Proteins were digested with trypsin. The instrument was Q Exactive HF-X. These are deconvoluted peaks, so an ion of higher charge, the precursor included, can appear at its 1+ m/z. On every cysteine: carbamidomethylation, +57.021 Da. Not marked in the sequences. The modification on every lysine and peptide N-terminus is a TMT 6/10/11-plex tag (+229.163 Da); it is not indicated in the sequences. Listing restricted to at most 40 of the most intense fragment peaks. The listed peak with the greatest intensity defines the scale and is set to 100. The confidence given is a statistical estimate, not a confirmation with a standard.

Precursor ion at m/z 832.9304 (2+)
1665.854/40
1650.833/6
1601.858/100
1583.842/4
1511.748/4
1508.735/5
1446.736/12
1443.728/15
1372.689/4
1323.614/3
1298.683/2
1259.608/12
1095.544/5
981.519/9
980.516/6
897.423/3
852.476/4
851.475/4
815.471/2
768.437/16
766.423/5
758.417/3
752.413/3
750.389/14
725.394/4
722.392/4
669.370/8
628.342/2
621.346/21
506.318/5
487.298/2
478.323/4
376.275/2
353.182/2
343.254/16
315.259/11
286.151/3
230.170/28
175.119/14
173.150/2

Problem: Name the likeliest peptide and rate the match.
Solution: LYDEM(+15.99)PPSALQR (99%)

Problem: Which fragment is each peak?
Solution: whole tag (230.17), b3 (621.35), y7 (768.44), b1 (343.25), b4 (750.39), y1 (175.12), a1 (315.26), y9-CH4SO (980.52), y10-CH4SO (1095.54), b2 (506.32), a4 (722.39), a2 (478.32), y8-CH4SO+i (852.48), y8-CH4SO (851.48), b5 (897.42), y2-NH3 (286.15), PPSA internal (353.18), b10-CH4SO (1298.68), y4 (487.30)

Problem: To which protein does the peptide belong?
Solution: Plakophilin-3 (PKP3, Q9Y446), residues 538 to 549.

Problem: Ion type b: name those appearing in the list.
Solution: b1, b2, b3, b4 and b5.

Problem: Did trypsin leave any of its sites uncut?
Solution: The peptide contains none.